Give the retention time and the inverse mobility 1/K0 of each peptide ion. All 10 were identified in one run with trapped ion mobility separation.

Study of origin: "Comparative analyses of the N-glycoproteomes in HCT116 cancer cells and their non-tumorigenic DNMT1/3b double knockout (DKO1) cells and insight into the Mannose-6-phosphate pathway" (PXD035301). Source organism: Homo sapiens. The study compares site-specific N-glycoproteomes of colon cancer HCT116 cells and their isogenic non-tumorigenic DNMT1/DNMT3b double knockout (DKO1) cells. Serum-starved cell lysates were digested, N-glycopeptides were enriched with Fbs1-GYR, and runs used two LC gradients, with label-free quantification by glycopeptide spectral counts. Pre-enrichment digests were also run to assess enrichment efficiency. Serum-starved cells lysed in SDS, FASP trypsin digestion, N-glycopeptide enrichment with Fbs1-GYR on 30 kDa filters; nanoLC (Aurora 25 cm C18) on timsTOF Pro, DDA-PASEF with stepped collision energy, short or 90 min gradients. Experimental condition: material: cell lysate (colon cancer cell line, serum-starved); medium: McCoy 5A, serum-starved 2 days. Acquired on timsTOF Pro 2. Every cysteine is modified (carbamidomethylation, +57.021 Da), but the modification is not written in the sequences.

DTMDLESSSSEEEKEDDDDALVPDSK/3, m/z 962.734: 27.9 min, 1/K0 0.999
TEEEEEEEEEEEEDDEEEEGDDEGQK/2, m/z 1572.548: 17.6 min, 1/K0 1.336
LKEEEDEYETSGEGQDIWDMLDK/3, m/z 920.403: 40.0 min, 1/K0 0.947
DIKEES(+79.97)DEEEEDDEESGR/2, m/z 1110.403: 13.2 min, 1/K0 1.141
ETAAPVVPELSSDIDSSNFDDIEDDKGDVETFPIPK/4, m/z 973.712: 47.3 min, 1/K0 1.083
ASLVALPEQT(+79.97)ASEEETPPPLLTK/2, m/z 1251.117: 44.5 min, 1/K0 1.297
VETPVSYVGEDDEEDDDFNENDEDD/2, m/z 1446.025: 36.4 min, 1/K0 1.316
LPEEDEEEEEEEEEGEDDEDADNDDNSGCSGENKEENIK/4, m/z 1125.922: 20.8 min, 1/K0 1.118
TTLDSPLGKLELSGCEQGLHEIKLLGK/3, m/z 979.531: 39.9 min, 1/K0 1.183
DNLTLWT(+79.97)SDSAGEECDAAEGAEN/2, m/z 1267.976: 44.3 min, 1/K0 1.258